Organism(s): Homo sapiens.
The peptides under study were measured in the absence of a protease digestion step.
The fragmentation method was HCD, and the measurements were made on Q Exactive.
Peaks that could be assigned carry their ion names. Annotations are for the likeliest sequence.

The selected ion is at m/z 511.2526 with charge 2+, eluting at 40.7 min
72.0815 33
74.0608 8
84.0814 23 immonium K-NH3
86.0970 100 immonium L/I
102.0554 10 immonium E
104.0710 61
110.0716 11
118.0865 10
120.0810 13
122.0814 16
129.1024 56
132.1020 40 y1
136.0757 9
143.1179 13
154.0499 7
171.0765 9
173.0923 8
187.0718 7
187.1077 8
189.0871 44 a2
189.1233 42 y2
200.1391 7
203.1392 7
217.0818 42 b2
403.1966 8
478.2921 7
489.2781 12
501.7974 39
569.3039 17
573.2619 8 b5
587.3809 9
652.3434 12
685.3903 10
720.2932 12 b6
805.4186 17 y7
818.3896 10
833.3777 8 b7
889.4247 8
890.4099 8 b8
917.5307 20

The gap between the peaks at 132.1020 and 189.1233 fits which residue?
Gap of 57.0213 observed, consistent with residue mass 57.0215 for glycine (G).

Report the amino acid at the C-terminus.
Leucine or isoleucine, L/I.

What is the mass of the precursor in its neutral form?
1020.491 Da, where the mass equals 2 times (m/z − 1.00728).

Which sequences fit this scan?
SENNKM[Oxidation]IGL (confidence 0.99)

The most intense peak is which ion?
Peak m/z 86.0970 -> immonium L/I: the immonium ion of leucine or isoleucine.